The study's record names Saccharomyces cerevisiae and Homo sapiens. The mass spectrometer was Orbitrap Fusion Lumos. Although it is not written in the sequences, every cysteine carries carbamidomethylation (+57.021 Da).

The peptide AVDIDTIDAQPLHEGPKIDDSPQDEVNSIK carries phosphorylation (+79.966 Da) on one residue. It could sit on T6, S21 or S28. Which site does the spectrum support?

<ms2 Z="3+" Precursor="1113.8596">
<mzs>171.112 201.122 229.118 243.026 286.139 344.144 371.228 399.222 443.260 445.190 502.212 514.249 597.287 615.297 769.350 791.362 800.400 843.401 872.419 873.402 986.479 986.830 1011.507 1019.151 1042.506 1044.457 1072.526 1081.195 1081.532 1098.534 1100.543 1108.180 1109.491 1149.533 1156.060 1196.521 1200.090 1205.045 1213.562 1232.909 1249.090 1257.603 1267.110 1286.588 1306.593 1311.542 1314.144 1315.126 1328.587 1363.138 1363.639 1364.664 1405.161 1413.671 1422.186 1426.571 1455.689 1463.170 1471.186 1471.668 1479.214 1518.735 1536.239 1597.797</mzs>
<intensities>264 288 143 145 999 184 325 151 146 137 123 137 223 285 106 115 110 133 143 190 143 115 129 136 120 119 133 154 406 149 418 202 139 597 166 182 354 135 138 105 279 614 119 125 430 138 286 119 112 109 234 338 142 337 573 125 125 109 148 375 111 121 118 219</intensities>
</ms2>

S28 carries the modification: AVDIDTIDAQPLHEGPKIDDSPQDEVNS[+79.9663]IK. Take y6+ at 769.350 and y9+ at 1109.491: this evidence fits S28 and not S21. The modification must be on S28, not on T6, to fit b6+ at 615.297, y20++ at 1149.533 and y23++ at 1306.593.

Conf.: very strong
Annotation:
b3+: 286.139
y23-H3PO4++: 1257.603
y20++: 1149.533
y26-H3PO4++: 1422.186
y23++: 1306.593
y20-H3PO4++: 1100.543
prec-H3PO4+++ isotope: 1081.532
y26++ isotope: 1471.668
y22-H3PO4++: 1200.090
y25-H3PO4++: 1364.664
y25++: 1413.671
a4+: 371.228
internal DI-CO: 201.122
y24-H3PO4++: 1314.144
b6+: 615.297
y22++: 1249.090
b2+: 171.112
y24++ isotope: 1363.639
b6-H2O+: 597.287
prec-NH3+++: 1108.180
internal DID: 344.144
y10+: 1196.521
b22-NH3++: 1156.060
prec-H3PO4+++: 1081.195
b4+: 399.222
y10-H3PO4+: 1098.534
y26++: 1471.186
y4-H3PO4+: 443.260
internal DI: 229.118
y25-NH3++: 1405.161
y9+: 1109.491
y21++: 1213.562
y11+: 1311.542
b5+: 514.249
internal DIDT: 445.190
y21-NH3++: 1205.045
b8+: 843.401
b20++: 1072.526
y9-H3PO4+: 1011.507
y12+: 1426.571
b14+: 1518.735
b10+: 1042.506
y18++: 1044.457
y28-H3PO4++: 1536.239
y12-H3PO4+: 1328.587
y24++: 1363.138
y6+: 769.350